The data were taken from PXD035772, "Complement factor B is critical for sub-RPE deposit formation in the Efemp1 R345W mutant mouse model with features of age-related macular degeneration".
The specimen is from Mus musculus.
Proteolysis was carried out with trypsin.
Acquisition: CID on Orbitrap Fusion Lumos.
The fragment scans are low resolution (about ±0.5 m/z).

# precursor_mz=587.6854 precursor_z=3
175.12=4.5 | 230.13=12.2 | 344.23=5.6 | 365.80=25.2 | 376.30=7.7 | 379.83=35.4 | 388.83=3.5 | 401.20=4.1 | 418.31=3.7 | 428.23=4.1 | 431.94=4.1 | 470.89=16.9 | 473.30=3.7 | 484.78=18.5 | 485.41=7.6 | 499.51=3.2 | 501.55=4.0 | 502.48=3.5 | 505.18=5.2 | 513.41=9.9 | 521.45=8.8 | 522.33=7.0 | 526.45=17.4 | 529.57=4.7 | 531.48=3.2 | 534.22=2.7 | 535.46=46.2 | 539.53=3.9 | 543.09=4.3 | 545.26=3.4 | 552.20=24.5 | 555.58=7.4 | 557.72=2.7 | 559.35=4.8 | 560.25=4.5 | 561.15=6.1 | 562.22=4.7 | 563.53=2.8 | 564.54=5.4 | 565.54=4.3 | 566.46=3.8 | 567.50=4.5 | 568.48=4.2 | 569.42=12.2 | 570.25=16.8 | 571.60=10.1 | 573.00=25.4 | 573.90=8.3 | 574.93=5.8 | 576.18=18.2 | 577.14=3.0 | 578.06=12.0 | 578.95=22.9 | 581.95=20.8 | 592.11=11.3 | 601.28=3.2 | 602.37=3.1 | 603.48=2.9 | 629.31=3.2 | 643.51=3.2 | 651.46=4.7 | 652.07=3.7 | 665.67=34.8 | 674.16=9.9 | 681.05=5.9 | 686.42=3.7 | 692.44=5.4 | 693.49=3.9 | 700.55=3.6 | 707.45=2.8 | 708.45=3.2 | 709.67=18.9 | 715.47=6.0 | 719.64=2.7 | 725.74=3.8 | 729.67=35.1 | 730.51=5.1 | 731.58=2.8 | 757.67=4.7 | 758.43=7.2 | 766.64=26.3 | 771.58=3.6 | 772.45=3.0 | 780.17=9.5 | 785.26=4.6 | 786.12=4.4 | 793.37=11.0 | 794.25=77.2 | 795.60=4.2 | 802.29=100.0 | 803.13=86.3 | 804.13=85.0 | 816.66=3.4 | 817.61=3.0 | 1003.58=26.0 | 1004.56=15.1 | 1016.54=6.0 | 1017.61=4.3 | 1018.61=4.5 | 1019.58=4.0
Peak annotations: 175.12: y1 +R, 692.44: y5, 793.37: y6 +T, 1003.58: y8 +PI, 709.67: y10 2+ +GK(+229.16), 344.23: b1 +(+229.16)-N, 401.20: b2 +G, 758.43: b3 +K(+229.16), 379.83: b3 2+, 484.78: b5 2+ +PI, 535.46: b6 2+ +T, 592.11: b7 2+ +I, 665.67: b8 2+ +F, 729.67: b9 2+ +Q, 794.25: b10 2+ +E, 526.45: b6-H2O 2+, 581.95: precursor-H2O 3+, 1004.56: y8 isotope
Shortlist: {"(+229.16)-NGK(+229.16)PITIFQER": "99%"}
PTMs: a TMT 6/10/11-plex tag on the N-terminus and a TMT 6/10/11-plex tag on K3; Matched intensity: 33%; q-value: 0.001; Precursor neutral mass: 1760.034 Da; Order not fixed by the main ion series: P4-I5